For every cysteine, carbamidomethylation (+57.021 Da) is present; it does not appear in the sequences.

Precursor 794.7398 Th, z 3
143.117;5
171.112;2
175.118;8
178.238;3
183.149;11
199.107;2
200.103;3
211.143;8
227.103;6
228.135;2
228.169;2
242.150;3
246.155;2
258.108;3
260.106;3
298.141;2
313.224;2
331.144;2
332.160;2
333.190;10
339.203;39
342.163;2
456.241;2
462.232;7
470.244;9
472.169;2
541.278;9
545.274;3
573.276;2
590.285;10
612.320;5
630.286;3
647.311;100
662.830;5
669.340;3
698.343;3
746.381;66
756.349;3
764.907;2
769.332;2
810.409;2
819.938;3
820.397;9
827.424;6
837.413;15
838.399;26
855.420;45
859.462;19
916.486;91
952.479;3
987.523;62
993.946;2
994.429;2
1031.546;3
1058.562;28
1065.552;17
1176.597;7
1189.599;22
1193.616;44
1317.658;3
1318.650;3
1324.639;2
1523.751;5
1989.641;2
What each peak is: y1 +R at 175.118; y2 +A at 246.155; y3 +S at 333.190; y4 +E at 462.232; y5 +Q at 590.285; y6 +G at 647.311; y7 +V at 746.381; y8 +L at 859.462; y9 +G at 916.486; y10 +A at 987.523; y11 +A at 1058.562; y12 +M at 1189.599; y13 +Q at 1317.658; b2 +GL at 171.112; b3 +G at 228.135; b5 +LD at 456.241; b8 +ENG at 756.349; b9 +V at 855.420; b10 +P at 952.479; b11 +I at 1065.552; b12 +Q at 1193.616; b13 +M at 1324.639; b16 +AAG at 1523.751; y6-NH3 at 630.286; b9-H2O at 837.413; b9-NH3 at 838.399; b12-NH3 at 1176.597; a2 at 143.117; a9 at 827.424; int. PI-CO at 183.149; int. AAG at 200.103; int. PI at 211.143; int. IQ at 242.150; int. QE at 258.108; int. QM at 260.106; int. QMA at 331.144; int. PIQ at 339.203; int. PIQM at 470.244; int. PIQMA at 541.278; int. PIQMAA at 612.320
Peptide matches:
* GLGLDENGVPIQMAAGLVGQESAR (prob. 0.99)
Formula: C100H168N30O35S; Precursor mass error: -1.4 ppm; Intensity explained: 91%

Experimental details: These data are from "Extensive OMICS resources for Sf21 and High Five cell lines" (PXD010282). The study covers Spodoptera frugiperda and Trichoplusia ni. The sample: strain: High Five; material: cells; extract: tryptic peptides, high pH reversed-phase prefractionated; method: MaxQuant Andromeda peak list, HCD FTMS. Digested with trypsin. Fragments with a clear isotope pattern were recalculated as singly charged ions.